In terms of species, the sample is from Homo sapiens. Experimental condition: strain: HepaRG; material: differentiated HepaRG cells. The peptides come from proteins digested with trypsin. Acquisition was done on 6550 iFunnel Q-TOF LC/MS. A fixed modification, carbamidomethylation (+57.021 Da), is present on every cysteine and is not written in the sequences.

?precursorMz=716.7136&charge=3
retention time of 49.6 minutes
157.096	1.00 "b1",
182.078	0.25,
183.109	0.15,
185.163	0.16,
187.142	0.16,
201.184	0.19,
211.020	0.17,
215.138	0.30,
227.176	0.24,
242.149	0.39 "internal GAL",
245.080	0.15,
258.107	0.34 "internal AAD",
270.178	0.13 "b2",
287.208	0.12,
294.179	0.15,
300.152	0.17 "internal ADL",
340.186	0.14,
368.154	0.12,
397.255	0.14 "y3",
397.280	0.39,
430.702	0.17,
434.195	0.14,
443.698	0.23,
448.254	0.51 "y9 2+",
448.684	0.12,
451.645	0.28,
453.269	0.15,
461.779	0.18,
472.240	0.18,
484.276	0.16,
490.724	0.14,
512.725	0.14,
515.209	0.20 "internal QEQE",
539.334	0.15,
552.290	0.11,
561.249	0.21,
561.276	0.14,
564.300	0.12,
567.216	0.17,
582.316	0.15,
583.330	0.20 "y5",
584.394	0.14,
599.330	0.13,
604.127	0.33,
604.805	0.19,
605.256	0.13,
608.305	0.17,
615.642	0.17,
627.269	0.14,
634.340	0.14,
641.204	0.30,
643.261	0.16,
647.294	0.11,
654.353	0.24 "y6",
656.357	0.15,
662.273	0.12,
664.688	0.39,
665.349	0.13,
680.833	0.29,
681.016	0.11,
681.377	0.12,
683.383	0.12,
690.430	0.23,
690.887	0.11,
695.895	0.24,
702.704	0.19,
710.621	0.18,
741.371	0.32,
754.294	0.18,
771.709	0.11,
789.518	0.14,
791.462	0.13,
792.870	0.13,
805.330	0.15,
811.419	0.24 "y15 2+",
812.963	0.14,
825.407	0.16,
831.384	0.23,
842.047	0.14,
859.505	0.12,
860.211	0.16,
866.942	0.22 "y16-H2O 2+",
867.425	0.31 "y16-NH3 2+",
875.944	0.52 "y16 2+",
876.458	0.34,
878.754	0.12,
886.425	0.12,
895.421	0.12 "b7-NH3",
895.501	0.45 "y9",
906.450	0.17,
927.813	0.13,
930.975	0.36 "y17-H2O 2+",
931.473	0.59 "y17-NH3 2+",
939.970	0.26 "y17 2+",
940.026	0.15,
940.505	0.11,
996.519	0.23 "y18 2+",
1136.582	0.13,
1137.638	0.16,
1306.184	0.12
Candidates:
1) (+43.01)-LIQEQEQELVGALAADLHK (prob. 0.40)